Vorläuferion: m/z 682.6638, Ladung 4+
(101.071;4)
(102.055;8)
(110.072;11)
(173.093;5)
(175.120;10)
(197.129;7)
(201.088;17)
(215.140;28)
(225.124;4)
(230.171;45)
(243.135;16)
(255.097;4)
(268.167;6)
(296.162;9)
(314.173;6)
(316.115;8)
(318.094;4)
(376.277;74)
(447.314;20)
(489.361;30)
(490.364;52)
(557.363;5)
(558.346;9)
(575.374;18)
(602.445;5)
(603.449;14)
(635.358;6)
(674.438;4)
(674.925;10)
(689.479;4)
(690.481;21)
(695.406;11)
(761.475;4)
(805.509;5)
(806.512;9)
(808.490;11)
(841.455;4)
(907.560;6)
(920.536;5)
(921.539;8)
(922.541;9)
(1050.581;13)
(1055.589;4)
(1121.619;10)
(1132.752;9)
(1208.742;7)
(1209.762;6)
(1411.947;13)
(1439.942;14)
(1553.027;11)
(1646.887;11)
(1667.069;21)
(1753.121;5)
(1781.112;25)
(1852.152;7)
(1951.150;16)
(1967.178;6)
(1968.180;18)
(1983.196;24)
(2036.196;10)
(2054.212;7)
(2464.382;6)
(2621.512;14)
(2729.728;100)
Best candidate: [TMT6plex]-GMK[TMT6plex]K[TMT6plex]PPLLNNADSVQAK[TMT6plex], almost certain
Chemical formula: C110[13C]16H215N27[15N]4O32S | Calculated monoisotopic mass: 2726.6288 Da | Precursor error: -1.0 ppm | Share of listed intensity explained: 35% | Cleavages seen: 11 of 16 | From protein: Poly [ADP-ribose] polymerase 1 (PARP1, P09874) | Neutral mass: 2726.626 Da | Specificity: one end was not made by the enzyme | Order not fixed by the main ion series: G1-K4, P5-L7
Fragment ions: {"Q immonium": 101.071, "tag ion": 230.171, "y1": 376.277, "y2": 447.314, "y3-H2O": 557.363, "y3-NH3": 558.346, "y3": 575.374, "y4": 674.438, "y5": 761.475, "b4": 1132.752, "a7": 1411.947, "b7": 1439.942, "b8": 1553.027, "b9": 1667.069, "a10": 1753.121, "b10": 1781.112, "b11": 1852.152, "b12": 1967.178, "b13-H2O": 2036.196, "b13": 2054.212}

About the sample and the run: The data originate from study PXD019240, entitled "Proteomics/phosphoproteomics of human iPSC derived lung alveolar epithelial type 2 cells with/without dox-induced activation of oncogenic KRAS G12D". The specimen is from Homo sapiens. Conditions of this sample: strain: iPSC line with NKX2-1 GFP and SFTPC tdTomato reporters; material: iPSC-derived alveolar epithelial type 2 cells; genotype: doxycycline-inducible KRAS G12D in AAVS1; extract: whole proteome; tmt mix: doxycycline vs vehicle. The digest was prepared with trypsin. The data come from Q Exactive HF-X. Fragments with a clear isotope pattern were recalculated as singly charged ions.